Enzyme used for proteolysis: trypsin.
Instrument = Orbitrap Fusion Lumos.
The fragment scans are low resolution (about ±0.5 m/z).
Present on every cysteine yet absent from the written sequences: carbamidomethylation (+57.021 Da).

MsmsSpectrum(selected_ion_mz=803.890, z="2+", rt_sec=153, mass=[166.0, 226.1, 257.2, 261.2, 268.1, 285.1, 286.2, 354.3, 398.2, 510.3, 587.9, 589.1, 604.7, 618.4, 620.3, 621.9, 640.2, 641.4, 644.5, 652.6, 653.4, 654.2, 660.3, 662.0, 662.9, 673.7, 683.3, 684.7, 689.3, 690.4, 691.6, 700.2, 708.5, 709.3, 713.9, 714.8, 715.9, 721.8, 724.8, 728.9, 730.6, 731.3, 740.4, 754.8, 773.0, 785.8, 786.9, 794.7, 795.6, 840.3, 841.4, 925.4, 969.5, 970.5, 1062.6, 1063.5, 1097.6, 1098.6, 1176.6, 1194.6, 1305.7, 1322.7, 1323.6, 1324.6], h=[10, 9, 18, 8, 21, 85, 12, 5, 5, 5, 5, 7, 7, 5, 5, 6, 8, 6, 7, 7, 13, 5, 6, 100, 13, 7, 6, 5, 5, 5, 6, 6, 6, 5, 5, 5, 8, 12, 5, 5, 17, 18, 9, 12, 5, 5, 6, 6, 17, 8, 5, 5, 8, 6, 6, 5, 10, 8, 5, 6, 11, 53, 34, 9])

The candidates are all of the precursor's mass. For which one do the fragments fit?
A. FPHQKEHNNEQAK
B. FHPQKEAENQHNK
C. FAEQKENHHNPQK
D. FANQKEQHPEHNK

Choice B (FHPQKEAENQHNK).

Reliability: very high
Peaks accounted for: y2 +NK at 261.2, y3 +H at 398.2, y5 +NQ at 640.2, y8 +EAE at 969.5, y9 +K at 1097.6, y11 +PQ at 1322.7, y11++ at 662.0, y12++ +H at 730.6, b2 +FH at 285.1, b4 +PQ at 510.3, b12++ at 731.3, y11-NH3 at 1305.7, b5-H2O at 620.3, a2 at 257.2, a3 at 354.3, y8 M+1 at 970.5, y9 M+1 at 1098.6, y11 M+1 at 1323.6